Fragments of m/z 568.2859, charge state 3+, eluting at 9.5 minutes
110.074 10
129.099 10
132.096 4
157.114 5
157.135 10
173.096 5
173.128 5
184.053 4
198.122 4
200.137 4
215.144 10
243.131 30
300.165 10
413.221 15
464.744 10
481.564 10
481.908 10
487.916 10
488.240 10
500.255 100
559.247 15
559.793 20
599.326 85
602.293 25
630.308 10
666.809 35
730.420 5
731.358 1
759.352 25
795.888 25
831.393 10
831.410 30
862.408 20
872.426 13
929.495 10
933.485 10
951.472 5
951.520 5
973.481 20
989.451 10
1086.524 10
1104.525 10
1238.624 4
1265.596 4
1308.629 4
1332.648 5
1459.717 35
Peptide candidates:
1. IEKEGSDLTMVSHTR, very high, 99%
Mods: none | Elemental formula: C70H119N21O26S | Calculated mass: 1701.8356 Da | Intensity explained: 57% | Bonds covered: 8 of 14 | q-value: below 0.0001 | Precursor neutral mass: 1701.836 Da | Order taken from the database: I1-E2, E4-D7, H13-R15
Annotation: 110.07 [H immonium] | 243.13 [b2] | 300.17 [y5++] | 413.22 [y3] | 500.26 [y4] | 599.33 [y5] | 602.29 [b11++] | 666.81 [y12++] | 731.36 [a7] | 759.35 [b7] | 831.41 [y7] | 872.43 [b8] | 973.48 [b9] | 1086.52 [b10-H2O] | 1104.53 [b10]

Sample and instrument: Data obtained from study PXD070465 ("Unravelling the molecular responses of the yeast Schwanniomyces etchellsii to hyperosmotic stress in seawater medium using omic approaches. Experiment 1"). The sample: organism: Schwanniomyces etchellsii; strain: CECT 11406; material: yeast cells. Digestion: trypsin. The mass spectrometer used for acquisition was TripleTOF 6600+.